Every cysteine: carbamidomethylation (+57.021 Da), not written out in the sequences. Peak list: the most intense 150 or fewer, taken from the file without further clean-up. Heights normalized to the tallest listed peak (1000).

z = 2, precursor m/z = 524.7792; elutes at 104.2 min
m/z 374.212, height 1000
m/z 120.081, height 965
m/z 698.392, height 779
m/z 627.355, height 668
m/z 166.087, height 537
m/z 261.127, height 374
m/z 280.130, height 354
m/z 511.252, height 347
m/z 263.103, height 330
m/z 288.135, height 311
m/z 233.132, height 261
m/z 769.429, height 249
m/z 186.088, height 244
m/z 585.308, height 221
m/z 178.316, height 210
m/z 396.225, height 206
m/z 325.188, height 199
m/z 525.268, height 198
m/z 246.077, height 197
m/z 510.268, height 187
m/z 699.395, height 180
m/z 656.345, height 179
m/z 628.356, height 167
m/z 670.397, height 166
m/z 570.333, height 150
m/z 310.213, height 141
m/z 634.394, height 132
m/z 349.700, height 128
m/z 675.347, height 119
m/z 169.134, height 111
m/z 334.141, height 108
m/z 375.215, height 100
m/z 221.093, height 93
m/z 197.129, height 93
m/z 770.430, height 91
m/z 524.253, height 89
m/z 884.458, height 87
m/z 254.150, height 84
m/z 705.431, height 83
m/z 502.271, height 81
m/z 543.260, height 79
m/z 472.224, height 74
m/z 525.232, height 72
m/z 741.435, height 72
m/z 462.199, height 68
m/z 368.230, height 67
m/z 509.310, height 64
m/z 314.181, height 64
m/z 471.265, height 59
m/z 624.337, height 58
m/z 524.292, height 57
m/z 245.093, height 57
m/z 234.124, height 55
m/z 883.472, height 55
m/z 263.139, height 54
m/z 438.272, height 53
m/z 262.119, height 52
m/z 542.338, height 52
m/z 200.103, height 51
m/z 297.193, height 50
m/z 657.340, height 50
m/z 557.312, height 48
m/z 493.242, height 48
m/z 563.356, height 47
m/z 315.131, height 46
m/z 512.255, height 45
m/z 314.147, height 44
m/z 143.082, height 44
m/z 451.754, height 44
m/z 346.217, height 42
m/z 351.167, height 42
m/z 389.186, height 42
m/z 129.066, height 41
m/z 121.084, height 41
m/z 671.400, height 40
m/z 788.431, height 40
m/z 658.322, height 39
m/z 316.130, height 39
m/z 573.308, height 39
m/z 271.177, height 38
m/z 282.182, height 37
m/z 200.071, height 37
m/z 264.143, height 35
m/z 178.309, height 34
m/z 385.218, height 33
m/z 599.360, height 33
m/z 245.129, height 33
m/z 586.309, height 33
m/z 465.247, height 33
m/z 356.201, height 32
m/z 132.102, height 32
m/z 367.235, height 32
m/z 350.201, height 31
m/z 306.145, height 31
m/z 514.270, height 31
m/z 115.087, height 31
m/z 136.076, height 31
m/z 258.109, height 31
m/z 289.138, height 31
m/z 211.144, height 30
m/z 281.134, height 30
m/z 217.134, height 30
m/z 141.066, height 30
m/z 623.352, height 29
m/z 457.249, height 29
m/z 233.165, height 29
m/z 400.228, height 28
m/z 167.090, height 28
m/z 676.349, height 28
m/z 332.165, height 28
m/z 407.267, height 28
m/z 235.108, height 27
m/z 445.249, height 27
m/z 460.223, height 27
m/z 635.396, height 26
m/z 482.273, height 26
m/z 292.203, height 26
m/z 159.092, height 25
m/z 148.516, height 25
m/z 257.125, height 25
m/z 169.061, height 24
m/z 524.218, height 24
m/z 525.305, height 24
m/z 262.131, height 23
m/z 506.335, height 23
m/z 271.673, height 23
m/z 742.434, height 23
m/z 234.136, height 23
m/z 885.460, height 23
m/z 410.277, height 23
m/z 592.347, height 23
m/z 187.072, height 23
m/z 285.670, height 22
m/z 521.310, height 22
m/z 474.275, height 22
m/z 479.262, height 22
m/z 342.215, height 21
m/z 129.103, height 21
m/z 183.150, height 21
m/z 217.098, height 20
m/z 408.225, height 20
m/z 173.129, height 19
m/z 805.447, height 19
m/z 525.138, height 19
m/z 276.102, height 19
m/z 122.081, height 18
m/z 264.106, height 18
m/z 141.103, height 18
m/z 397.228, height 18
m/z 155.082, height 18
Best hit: M[Oxidation]ILPVGAANF, confident
Modified residues: oxidation on M1 | Elemental formula: C48H77N11O13S | Theoretical neutral mass: 1047.5423 Da | Intensity explained: 66% | Bond coverage: 8 of 9 | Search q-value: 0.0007 | Measured neutral mass: 1047.544 Da | Residues whose order the peaks leave open: M1-I2
Fragment ions: internal AA-CO = 115.09 | immonium F = 120.08 | immonium F+i = 121.08 | internal GA = 129.07 | internal AA = 143.08 | y1 = 166.09 | y1+i = 167.09 | internal LP-CO = 183.15 | internal AN = 186.09 | b2-CH4SO = 197.13 | internal GAA = 200.10 | internal LP = 211.14 | a2 = 233.13 | a2+i = 234.14 | internal PVG = 254.15 | internal AAN = 257.13 | b2 = 261.13 | y2-H2O = 262.12 | b2+i = 262.13 | y2-NH3 = 263.10 | y2-NH3+i = 264.11 | y2 = 280.13 | y2+i = 281.13 | b3-CH4SO = 310.21 | internal GAAN = 314.15 | internal PVGA = 325.19 | y3-NH3 = 334.14 | a3 = 346.22 | y3 = 351.17 | b3-H2O = 356.20 | internal LPVG = 367.24 | b3 = 374.21 | b3+i = 375.22 | internal PVGAA = 396.23 | internal PVGAA+i = 397.23 | b4-CH4SO = 407.27 | y5-NH3 = 462.20 | b4 = 471.27 | b5-CH4SO = 506.34 | internal PVGAAN = 510.27 | a5 = 542.34 | b6-CH4SO = 563.36 | b5 = 570.33 | a6 = 599.36 | b6 = 627.36 | b6+i = 628.36 | b7-CH4SO = 634.39 | b7-CH4SO+i = 635.40 | y7-NH3 = 658.32 | a7 = 670.40 | a7+i = 671.40 | y7 = 675.35 | y7+i = 676.35 | b7 = 698.39 | b7+i = 699.40 | b8-CH4SO = 705.43 | a8 = 741.44 | a8+i = 742.43 | b8 = 769.43 | b8+i = 770.43 | y8 = 788.43 | b9 = 883.47

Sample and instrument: Sample: Homo sapiens. Recorded for this sample: method: Orbitrap Fusion Lumos, chymotrypsin digest, EThcD. Protease: chymotrypsin. Ions fragmented via HCD.